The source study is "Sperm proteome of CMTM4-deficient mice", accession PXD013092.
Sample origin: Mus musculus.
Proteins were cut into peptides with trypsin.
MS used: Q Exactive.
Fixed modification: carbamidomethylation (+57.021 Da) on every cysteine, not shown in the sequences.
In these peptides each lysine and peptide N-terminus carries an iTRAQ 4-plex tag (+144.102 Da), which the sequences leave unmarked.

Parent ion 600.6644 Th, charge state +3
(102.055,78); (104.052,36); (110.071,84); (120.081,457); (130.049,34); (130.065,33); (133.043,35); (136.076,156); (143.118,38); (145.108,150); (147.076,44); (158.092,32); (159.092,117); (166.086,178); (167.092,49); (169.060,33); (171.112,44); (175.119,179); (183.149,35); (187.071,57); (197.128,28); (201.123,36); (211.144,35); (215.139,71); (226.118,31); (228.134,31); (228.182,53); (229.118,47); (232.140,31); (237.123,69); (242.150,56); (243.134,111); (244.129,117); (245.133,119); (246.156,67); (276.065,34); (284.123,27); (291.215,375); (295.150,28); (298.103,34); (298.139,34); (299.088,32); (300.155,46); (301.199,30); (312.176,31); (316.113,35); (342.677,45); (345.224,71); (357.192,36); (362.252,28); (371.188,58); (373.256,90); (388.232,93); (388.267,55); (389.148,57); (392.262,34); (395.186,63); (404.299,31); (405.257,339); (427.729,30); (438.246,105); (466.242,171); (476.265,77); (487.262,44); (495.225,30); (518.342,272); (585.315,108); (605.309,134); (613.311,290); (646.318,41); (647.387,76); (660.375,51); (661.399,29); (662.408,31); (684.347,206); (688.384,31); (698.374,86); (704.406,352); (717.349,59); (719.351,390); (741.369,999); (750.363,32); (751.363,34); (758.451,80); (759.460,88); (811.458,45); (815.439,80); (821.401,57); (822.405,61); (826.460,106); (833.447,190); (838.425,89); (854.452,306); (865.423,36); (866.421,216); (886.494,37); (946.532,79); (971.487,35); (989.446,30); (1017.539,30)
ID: SSFFAGILEGELNK
Conf.: very strong
PTMs: only the fixed ones | Monoisotopic mass: 1798.9709 Da | Precursor mass error: +0.3 ppm | Bonds covered: 12 of 13 | Measured neutral mass: 1798.971 Da | Termini: one end was not made by the enzyme | Order not fixed by the main ion series: S2-F3
What each peak is:
- b6, 741.369
- immonium F, 120.081
- y1, 291.215
- y5, 704.406
- y2, 405.257
- b7, 854.452
- b4, 613.311
- y3, 518.342
- b5, 684.347
- y6, 833.447
- b3, 466.242
- intact tag, 145.108
- int LE, 243.134
- a4, 585.315
- a7, 826.460
- a3, 438.246
- y2-NH3, 388.232
- y6-H2O, 815.439
- y7, 946.532
- immonium E, 102.055
- y4, 647.387
- int LE-CO, 215.139
- int EG, 187.071
- int AGI, 242.150
- int LEG, 300.155
- int GI, 171.112
- int GI-CO, 143.118
- int EGE, 316.113
- int EGE-H2O, 298.103
- int EG-H2O, 169.060
- int LN, 228.134
- b1, 232.140